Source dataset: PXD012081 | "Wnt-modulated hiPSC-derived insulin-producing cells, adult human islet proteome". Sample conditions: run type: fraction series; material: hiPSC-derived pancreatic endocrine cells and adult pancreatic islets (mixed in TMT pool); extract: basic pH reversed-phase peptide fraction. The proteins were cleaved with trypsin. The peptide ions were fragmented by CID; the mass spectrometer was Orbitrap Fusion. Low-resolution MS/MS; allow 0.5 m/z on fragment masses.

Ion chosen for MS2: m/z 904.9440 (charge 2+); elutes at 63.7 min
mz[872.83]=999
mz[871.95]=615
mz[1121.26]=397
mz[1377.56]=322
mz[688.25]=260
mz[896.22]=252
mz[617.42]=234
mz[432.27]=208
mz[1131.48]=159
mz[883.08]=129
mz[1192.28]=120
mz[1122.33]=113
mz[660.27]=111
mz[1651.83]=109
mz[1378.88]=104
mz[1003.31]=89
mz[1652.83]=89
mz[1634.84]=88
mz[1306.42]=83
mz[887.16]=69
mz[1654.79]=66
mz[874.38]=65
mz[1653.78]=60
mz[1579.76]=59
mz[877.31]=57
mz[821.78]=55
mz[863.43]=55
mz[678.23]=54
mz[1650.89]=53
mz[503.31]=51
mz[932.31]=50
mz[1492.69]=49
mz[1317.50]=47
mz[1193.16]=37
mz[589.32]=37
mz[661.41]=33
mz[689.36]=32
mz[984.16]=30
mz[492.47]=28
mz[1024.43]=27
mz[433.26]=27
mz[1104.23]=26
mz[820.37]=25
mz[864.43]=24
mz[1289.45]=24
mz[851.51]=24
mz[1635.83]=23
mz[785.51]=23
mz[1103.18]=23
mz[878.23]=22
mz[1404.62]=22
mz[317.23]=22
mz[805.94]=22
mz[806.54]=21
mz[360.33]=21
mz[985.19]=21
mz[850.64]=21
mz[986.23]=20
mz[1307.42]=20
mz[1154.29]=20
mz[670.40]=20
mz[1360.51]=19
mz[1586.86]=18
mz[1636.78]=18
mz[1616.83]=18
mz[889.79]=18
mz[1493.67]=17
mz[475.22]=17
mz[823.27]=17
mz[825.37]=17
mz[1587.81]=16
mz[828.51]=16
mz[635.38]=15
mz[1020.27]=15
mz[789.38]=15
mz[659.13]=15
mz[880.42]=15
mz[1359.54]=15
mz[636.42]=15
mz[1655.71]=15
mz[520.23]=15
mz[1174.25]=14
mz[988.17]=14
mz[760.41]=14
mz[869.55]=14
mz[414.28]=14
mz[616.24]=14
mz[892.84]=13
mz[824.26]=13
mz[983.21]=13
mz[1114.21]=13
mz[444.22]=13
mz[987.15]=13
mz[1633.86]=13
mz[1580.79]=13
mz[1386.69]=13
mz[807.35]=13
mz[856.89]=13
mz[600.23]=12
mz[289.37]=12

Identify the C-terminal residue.
Arginine (R).

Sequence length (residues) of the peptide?
Number of residues: 14.

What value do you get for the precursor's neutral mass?
(m/z − 1.00728) × 2 = 1807.873 Da.

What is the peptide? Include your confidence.
1) (tmt)-SDANAPFAQWSTER (prob. 0.99)

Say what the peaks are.
678.23 → y5
877.31 → y7
1024.43 → y8
1121.26 → y9
1192.28 → y10
1306.42 → y11
1377.56 → y12
1492.69 → y13
317.23 → b1
432.27 → b2
503.31 → b3
617.42 → b4
688.25 → b5
785.51 → b6
932.31 → b7
1003.31 → b8
1131.48 → b9
1317.50 → b10
1404.62 → b11
1634.84 → b13
670.40 → b5-18
589.32 → a4
660.27 → a5 or y5-18
433.26 → b2 iso1
878.23 → y7 iso1
1122.33 → y9 iso1
1193.16 → y10 iso1
1307.42 → y11 iso1
1493.67 → y13 iso1
1635.83 → b13 iso1

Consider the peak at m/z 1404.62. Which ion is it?
The ion observed at m/z 1404.62 is b11. It represents the first 11 residues (SDANAPFAQWS), charge 1+.

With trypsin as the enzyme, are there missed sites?
The peptide contains none.